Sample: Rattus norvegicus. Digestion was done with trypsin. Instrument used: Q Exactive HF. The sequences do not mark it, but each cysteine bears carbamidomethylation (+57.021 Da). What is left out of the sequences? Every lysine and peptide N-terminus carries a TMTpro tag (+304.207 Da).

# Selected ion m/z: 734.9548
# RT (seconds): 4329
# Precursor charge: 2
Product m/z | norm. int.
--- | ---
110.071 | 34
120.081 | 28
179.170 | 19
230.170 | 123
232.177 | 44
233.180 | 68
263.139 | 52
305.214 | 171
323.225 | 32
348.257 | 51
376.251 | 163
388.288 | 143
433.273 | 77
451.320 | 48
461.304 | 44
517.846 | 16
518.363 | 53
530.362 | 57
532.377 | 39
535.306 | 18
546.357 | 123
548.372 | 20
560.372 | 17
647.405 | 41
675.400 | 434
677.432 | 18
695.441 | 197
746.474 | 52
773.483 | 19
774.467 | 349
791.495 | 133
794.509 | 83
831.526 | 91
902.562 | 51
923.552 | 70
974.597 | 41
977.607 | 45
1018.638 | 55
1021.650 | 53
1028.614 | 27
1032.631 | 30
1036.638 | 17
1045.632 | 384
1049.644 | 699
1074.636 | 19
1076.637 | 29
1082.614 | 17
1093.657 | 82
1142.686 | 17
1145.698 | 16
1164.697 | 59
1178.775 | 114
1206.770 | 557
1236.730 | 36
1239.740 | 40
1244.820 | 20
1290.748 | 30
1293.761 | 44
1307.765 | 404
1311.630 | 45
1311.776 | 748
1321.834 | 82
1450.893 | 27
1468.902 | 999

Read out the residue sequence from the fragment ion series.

Neutral mass 1467.895 Da (precursor m/z 734.9548, 2+).

y ladder (C-terminus first), start = water + proton (19.018):
y2 263.139: +244.121 = a gap (could be F + P, or L/I + M, in either order)
y3 695.441: +432.302 = K(+304.21)
y4 794.509: +99.068 = V
y5 923.552: +129.043 = E
y6 1036.638: +113.086 = L/I
y7 1093.657: +57.019 = G
Intact peptide (MH+) less the final y ion: 375.25 = A with the terminal +304.21

Beginning at a proton (1.007), read the b ions from the N-terminus:
b1 376.251: +375.244 = A with the terminal +304.21
b2 433.273: +57.022 = G
b3 546.357: +113.084 = L/I
b4 675.400: +129.043 = E
b5 774.467: +99.067 = V
b6 1206.770: +432.303 = K(+304.21)
From the final b ion to the whole peptide (MH+ minus water): 244.12 = a gap (could be F + P, or L/I + M, in either order)

The steps fix AGLEVK{244.121}, where a mass stands for residues that they leave open. Any L could be I.

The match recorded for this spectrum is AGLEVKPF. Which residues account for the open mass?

The gap of 244.121 is PF, calculated 244.121.
Whole peptide: calculated 1467.895 Da, measured 1467.895.

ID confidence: confident
Fragment ions:
120.081: immonium F
263.139: y2
305.214: cleaved tag
348.257: a1
376.251: b1
433.273: b2
518.363: a3
546.357: b3
647.405: a4
675.400: b4
677.432: y3-H2O
695.441: y3
746.474: a5
774.467: b5
794.509: y4
923.552: y5
1036.638: y6
1076.637: y7-NH3
1093.657: y7
1178.775: a6
1206.770: b6
1468.902: parent